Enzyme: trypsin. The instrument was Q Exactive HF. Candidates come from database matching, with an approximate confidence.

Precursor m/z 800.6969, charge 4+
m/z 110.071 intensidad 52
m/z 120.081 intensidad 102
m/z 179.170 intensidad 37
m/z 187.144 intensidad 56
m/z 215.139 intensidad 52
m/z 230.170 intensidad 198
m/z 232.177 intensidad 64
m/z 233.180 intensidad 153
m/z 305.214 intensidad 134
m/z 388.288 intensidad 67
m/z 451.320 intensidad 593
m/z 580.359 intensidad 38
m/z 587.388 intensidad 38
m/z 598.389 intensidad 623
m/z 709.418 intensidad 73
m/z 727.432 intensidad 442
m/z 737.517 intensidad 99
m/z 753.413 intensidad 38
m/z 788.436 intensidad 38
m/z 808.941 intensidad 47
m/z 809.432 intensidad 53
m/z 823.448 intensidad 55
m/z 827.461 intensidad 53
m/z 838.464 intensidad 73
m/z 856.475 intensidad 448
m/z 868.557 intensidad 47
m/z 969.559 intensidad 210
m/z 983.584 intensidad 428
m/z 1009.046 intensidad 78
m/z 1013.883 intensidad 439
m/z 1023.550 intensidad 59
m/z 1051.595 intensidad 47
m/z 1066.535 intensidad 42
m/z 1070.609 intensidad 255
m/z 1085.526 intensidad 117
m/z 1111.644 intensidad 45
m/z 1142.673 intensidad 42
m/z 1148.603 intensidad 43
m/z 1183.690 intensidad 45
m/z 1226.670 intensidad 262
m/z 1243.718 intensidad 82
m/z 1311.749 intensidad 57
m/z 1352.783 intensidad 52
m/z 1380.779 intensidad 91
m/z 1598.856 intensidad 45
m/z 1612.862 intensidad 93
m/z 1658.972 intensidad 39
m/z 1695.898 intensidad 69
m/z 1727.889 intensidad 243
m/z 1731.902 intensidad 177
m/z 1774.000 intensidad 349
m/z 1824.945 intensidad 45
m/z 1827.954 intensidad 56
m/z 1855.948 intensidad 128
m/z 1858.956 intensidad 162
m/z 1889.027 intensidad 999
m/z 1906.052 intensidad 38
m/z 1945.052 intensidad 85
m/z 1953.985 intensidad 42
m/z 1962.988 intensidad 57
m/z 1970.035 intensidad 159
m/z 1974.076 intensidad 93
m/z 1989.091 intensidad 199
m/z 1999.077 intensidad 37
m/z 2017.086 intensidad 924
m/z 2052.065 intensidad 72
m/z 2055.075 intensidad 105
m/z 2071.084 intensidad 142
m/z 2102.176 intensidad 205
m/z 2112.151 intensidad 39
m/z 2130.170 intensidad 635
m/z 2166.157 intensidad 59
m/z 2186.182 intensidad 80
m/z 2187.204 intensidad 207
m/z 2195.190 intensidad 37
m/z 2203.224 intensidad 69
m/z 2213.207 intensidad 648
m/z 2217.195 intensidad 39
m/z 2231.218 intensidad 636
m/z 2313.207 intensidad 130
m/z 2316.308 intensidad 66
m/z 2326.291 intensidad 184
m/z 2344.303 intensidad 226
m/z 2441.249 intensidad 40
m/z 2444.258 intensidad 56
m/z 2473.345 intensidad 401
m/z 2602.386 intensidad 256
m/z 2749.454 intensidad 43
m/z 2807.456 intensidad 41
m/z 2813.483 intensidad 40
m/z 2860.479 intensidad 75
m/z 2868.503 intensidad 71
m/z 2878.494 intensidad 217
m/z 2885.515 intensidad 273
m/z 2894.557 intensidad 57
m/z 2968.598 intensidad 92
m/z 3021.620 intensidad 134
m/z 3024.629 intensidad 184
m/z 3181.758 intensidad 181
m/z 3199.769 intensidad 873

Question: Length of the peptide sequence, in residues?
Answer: Residues: 16.

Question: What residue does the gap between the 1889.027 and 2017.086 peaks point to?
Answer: The distance between the peaks is 128.059, which fits the residue mass of glutamine (Q), 128.059.

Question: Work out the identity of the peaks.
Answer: y1 +K(tmtpro) (451.320), y2 +F (598.389), y3 +E (727.432), y4 +E (856.475), y5 +L (969.559), y6 +T (1070.609), y7 +I (1183.690), y8 +Q (1311.749), y13 (2217.195), b1 +(tmtpro)-K(tmtpro) (737.517), b2 +M (868.557), b3 +D (983.584), b4 +Q (1111.644), b5 +D (1226.670), b6 +K(tmtpro) (1658.972), b7 +D (1774.000), b8 +D (1889.027), b9 +Q (2017.086), b9²⁺ (1009.046), b10 +I (2130.170), b11 +T (2231.218), b12 +L (2344.303), b13 +E (2473.345), b14 +E (2602.386), b15 +F (2749.454), y3-H2O (709.418), y4-H2O (838.464), b9-H2O (1999.077), b10-H2O (2112.151), b11-H2O (2213.207), b12-H2O (2326.291), a9 (1989.091), a10 (2102.176), a11 (2203.224), a12 (2316.308), prec (3199.769), int(IT-CO) (187.144), int(IT) (215.139), immonium F (120.081), tag ion (305.214)

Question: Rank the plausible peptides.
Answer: (tmtpro)-K(tmtpro)MDQDK(tmtpro)DDQITLEEFK(tmtpro), very strong

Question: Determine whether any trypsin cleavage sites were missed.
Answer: Yes; the enzyme missed 2, after K1 and K6.

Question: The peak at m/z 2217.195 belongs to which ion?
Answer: m/z 2217.195 = y13; the last 13 residues (QDKDDQITLEEFK), charge 1+.

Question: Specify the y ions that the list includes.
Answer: y1, y2, y3, y4, y5, y6, y7, y8 and y13.

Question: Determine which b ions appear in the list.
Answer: b1, b2, b3, b4, b5, b6, b7, b8, b9, b10, b11, b12, b13, b14 and b15.